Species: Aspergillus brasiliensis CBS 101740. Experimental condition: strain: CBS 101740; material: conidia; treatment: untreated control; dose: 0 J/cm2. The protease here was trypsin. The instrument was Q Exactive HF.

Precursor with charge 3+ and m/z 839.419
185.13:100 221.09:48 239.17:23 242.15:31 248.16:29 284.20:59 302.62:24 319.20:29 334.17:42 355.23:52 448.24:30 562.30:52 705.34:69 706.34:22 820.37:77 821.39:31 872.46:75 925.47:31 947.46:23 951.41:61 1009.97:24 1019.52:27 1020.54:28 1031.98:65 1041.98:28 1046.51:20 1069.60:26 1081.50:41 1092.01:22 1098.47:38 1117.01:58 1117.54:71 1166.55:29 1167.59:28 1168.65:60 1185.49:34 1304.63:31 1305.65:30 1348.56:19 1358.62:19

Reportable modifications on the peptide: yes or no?
No.

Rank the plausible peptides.
LAVAVGSLRDSVYSFMDGAEEATK (confident)

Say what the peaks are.
185.13 b2, 242.15 internal-AVA, 248.16 y2, 284.20 b3, 319.20 y3, 355.23 b4, 448.24 y4, 705.34 y7, 820.37 y8, 951.41 y9, 1031.98 y19 2+, 1069.60 b11, 1081.50 y20 2+, 1098.47 y10, 1117.01 y21 2+, 1166.55 y22 2+, 1168.65 b12, 1185.49 y11, 1348.56 y12

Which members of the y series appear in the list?
y2, y3, y4, y7, y8, y9, y10, y11, y12, y19, y20, y21 and y22.

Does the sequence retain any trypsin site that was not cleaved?
1 in total, after R9.